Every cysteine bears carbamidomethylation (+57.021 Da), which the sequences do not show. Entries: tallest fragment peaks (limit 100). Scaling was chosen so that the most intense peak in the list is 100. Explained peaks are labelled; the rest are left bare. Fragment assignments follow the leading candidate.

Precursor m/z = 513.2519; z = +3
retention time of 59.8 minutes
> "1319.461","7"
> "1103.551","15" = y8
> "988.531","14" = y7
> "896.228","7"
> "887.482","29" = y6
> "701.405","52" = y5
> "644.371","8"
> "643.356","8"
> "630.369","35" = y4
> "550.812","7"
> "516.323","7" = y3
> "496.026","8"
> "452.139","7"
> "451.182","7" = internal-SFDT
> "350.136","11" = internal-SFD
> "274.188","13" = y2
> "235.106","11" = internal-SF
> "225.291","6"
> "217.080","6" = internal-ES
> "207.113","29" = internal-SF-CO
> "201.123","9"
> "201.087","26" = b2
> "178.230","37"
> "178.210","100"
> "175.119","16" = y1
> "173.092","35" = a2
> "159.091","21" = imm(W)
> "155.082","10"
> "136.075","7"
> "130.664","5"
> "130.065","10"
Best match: AESFDTWANK[GG]VR (confident, 99%)
PTMs: a diglycine remnant of ubiquitin on K10
Molecular formula: C67H100N20O22
Calculated monoisotopic mass: 1536.7321 Da
Precursor error: +1.1 ppm
Explained intensity: 58%
Bond coverage: 9 of 11
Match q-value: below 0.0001
Observed mass: 1536.734 Da

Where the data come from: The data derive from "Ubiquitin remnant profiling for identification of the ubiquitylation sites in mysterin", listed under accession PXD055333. This sample is of Homo sapiens origin. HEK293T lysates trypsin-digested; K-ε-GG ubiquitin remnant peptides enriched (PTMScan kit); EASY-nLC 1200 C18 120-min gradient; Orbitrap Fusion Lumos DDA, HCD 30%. Sample details: strain: HEK293T; material: cells; genotype: mysterin RING finger and RZ finger mutant (H4014N/H4509A) overexpression; extract: K-ε-GG ubiquitin remnant peptide enrichment. Protein cleavage by trypsin. Note that the data were acquired on Orbitrap Fusion Lumos with HCD fragmentation.